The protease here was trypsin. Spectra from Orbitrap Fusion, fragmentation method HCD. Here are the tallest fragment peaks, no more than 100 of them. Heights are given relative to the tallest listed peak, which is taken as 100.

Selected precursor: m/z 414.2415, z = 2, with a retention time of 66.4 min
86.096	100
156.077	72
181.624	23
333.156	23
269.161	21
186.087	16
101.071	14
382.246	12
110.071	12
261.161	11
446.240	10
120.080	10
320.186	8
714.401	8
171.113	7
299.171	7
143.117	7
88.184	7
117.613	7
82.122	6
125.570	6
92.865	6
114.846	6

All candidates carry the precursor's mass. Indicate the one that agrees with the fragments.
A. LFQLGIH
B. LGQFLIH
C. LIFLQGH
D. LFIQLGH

B.

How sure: 0.99
Fragment annotation: 86.096 imm(L/I), 101.071 imm(Q), 110.071 imm(H), 120.080 imm(F), 143.117 a2, 156.077 y1, 171.113 b2, 186.087 internal GQ, 261.161 internal FL, 269.161 y2, 299.171 b3, 333.156 internal GQF, 382.246 y3, 446.240 b4, 714.401 y6